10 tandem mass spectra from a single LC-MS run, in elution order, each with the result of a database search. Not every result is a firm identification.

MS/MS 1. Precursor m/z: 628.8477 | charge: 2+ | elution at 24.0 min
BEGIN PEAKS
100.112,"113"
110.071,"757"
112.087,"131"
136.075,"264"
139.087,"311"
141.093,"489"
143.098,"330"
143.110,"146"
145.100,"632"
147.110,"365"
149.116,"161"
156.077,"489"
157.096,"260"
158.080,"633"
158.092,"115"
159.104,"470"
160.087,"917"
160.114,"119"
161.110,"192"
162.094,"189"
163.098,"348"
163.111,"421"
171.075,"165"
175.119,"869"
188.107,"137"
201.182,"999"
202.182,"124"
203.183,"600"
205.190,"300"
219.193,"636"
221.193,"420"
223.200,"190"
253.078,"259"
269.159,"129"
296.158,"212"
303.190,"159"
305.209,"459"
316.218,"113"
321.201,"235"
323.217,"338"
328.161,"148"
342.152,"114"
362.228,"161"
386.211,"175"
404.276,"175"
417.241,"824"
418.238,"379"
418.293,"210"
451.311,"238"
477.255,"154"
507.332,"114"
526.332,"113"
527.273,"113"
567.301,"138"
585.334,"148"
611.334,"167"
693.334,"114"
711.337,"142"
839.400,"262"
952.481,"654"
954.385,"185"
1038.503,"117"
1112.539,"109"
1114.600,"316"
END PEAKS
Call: (+304.21)-LQNASYTR
Conf.: uncertain, 55%
Ions assigned: 112.087: imm. R-NH3 | 136.075: imm. Y | 158.092: y1-NH3 | 175.119: y1 | 418.293: b1 | 693.334: y6-H2O | 711.337: y6 | 839.400: y7

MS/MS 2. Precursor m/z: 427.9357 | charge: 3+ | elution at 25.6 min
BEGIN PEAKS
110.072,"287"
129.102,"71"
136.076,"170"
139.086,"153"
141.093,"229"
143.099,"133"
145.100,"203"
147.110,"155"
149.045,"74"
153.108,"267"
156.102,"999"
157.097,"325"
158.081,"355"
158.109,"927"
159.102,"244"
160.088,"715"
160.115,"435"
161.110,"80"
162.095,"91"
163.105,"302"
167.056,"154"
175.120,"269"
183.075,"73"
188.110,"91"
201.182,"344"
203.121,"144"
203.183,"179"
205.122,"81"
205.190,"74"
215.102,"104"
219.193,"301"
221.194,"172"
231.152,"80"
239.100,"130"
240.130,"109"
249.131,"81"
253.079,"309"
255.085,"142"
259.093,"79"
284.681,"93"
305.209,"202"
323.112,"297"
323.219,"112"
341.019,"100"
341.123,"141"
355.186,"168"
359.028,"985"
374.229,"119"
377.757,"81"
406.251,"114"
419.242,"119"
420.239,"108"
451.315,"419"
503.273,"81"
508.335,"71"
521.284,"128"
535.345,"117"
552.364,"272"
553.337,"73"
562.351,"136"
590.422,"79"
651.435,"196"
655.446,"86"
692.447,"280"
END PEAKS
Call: no reliable match

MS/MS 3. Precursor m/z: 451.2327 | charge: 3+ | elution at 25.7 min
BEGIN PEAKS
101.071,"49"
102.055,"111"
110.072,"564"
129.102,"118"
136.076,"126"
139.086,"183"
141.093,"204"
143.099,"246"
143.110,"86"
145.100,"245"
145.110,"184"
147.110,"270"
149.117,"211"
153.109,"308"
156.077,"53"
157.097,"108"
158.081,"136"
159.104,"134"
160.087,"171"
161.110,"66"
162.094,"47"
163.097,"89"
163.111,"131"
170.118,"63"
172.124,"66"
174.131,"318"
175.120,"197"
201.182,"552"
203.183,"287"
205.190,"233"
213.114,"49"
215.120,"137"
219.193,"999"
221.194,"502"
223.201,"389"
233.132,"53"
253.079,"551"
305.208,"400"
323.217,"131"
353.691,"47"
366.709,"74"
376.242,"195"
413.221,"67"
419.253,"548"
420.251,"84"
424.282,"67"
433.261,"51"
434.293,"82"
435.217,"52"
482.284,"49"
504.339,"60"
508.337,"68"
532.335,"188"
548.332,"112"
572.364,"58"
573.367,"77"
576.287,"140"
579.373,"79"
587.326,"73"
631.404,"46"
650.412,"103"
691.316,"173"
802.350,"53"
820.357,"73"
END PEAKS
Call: (+304.21)-NIEDYTHR
Conf.: probable, 90%
Ions assigned: 102.055: imm. E | 110.072: imm. H | 136.076: imm. Y | 175.120: y1 | 413.221: y3 | 419.253: b1 | 504.339: a2 | 532.335: b2 | 576.287: y4 | 691.316: y5 | 802.350: y6-H2O | 820.357: y6

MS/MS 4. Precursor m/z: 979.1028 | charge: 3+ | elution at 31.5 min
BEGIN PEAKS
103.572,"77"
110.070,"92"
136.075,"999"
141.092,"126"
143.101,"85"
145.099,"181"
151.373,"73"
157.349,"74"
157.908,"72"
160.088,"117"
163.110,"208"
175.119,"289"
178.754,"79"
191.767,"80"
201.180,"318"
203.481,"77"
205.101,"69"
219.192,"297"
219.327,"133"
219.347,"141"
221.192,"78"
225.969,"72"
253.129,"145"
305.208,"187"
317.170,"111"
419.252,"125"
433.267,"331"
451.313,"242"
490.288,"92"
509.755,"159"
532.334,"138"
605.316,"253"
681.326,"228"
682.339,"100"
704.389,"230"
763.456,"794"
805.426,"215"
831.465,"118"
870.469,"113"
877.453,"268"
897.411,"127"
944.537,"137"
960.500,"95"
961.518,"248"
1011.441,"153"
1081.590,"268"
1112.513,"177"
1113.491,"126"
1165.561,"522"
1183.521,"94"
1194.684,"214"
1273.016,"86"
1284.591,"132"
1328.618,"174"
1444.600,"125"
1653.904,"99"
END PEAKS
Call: (+304.21)-NADVTSSGEYYC(+57.02)TATNSEGTNYAR
Conf.: secure, 99%
Ions assigned: 136.075: imm. Y | 175.119: y1 | 305.208: tag ion | 419.252: b1 | 490.288: b2 | 605.316: b3 | 681.326: y6 | 704.389: b4 | 805.426: b5 | 897.411: y8 | 1011.441: y9 | 1112.513: y10 | 1165.561: b9 | 1183.521: y11 | 1284.591: y12 | 1328.618: b10 | 1444.600: y13

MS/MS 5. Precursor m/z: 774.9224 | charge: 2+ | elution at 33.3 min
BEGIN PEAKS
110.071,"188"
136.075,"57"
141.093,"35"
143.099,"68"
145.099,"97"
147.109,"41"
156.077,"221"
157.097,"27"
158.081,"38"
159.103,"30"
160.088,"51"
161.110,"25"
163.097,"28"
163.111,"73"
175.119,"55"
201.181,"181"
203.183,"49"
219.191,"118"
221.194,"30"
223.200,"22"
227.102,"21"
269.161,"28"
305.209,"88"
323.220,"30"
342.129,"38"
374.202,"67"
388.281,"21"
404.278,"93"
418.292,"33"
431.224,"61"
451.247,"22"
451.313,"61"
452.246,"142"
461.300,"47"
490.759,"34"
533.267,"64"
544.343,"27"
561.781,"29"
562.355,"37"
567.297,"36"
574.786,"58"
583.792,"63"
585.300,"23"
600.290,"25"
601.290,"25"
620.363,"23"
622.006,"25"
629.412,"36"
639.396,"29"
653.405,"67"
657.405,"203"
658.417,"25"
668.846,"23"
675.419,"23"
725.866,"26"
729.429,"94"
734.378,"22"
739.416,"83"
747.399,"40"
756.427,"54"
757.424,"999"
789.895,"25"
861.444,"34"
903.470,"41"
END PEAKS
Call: not identified

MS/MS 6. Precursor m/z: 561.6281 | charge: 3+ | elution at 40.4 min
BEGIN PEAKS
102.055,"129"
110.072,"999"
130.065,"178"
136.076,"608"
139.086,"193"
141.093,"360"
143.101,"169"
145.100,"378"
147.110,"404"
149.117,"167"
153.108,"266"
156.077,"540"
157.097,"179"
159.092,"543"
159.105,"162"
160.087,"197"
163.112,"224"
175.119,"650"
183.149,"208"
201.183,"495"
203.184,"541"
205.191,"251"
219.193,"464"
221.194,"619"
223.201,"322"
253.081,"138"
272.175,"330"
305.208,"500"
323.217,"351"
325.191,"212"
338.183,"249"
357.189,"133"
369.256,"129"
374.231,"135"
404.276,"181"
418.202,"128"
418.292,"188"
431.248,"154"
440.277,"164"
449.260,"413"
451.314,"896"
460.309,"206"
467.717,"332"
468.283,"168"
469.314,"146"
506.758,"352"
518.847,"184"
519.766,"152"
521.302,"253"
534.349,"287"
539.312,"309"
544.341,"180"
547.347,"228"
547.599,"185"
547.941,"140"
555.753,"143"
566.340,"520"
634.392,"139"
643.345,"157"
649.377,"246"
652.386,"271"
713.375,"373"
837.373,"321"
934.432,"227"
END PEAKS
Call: (+304.21)-FSLPPPEESYGR
Conf.: favoured, 80%
Ions assigned: 102.055: imm. E | 136.076: imm. Y | 175.119: y1 | 467.717: y8++ | 521.302: b2-H2O | 539.312: b2 | 634.392: b3-H2O | 837.373: y7 | 934.432: y8

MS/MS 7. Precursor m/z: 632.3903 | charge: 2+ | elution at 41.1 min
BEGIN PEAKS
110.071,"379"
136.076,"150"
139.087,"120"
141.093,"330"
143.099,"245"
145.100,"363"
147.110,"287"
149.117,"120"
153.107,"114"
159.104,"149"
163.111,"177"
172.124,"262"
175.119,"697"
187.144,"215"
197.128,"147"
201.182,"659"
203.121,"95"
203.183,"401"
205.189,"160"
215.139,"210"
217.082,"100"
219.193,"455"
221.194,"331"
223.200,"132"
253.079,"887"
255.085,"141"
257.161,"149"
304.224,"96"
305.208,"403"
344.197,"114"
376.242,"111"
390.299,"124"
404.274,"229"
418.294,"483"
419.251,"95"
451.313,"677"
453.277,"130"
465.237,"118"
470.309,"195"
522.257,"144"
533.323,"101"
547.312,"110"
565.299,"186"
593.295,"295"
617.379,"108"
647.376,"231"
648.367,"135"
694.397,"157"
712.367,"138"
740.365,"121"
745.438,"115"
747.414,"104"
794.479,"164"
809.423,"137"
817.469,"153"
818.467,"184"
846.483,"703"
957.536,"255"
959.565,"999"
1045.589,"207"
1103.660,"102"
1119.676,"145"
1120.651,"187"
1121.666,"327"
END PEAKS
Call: (+304.21)-ITQFPVVR
Conf.: probable, 85%
Ions assigned: 175.119: y1 | 257.161: y2-NH3 | 390.299: a1 | 418.294: b1 | 453.277: y4-NH3 | 470.309: y4 | 617.379: y5 | 745.438: y6 | 794.479: b4 | 846.483: y7

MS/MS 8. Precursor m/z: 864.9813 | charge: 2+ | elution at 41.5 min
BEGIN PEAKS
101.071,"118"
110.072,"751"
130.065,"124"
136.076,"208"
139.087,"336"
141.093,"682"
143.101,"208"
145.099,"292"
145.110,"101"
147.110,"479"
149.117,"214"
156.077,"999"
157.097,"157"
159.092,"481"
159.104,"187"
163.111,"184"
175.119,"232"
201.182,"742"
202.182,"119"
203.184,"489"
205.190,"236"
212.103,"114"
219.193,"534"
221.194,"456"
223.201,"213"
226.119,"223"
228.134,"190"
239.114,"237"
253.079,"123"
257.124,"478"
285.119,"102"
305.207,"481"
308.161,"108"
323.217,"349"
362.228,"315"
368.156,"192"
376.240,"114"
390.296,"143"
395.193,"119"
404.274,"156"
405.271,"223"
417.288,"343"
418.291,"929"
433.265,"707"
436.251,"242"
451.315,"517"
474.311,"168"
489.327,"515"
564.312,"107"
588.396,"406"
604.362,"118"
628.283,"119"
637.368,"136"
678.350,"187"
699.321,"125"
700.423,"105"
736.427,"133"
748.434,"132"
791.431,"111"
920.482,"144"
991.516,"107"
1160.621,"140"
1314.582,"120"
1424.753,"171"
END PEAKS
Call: (+304.21)-MQNIEATWK(+304.21)
Conf.: probable, 85%
Ions assigned: 101.071: imm. Q | 159.092: imm. W | 436.251: b1 | 451.315: y1 | 564.312: b2 | 678.350: b3 | 791.431: b4 | 920.482: b5 | 991.516: b6

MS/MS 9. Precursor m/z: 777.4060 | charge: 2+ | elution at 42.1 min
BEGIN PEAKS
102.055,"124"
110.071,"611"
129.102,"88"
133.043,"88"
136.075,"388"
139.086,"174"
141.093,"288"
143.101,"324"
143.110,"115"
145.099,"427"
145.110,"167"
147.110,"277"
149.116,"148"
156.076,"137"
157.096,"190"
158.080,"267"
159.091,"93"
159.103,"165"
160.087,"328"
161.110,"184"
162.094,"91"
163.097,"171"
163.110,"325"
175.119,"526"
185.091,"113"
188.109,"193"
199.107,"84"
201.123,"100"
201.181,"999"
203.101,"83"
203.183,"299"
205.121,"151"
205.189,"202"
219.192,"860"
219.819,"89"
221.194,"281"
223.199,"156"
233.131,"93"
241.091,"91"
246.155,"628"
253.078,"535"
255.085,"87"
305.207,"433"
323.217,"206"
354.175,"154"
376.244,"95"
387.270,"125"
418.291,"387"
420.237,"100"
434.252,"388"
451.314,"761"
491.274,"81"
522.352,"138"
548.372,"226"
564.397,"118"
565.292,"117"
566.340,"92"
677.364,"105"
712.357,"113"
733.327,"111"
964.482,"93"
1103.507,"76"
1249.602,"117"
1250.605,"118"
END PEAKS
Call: (+304.21)-EMFFEDK(+304.21)
Conf.: favoured, 70%
Ions assigned: 102.055: imm. E | 305.207: tag ion | 434.252: b1 | 451.314: y1 | 565.292: b2 | 566.340: y2 | 712.357: b3

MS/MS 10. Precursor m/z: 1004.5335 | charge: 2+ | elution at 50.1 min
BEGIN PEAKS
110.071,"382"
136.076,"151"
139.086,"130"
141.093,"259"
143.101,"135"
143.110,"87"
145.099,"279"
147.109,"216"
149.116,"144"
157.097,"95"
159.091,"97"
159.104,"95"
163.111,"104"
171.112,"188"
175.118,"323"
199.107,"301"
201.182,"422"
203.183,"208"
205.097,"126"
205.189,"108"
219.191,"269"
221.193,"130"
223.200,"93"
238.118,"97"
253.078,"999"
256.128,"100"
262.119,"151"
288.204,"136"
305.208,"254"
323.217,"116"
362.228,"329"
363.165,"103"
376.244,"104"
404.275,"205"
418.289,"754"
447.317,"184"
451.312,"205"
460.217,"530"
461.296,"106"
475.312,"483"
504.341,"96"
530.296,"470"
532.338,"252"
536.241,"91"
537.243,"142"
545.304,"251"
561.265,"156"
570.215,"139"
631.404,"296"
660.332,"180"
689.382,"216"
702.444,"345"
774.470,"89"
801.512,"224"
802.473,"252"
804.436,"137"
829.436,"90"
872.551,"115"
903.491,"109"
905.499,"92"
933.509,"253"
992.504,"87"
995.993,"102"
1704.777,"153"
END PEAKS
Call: no peptide assigned

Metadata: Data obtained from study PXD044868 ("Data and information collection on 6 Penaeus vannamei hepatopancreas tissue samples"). The sample analysed here came from Penaeus vannamei. Recorded for this sample: material: hepatopancreas; treatment: white spot syndrome virus infection; time: 12 h post infection. The digest was prepared with trypsin. Instrument = Q Exactive HF.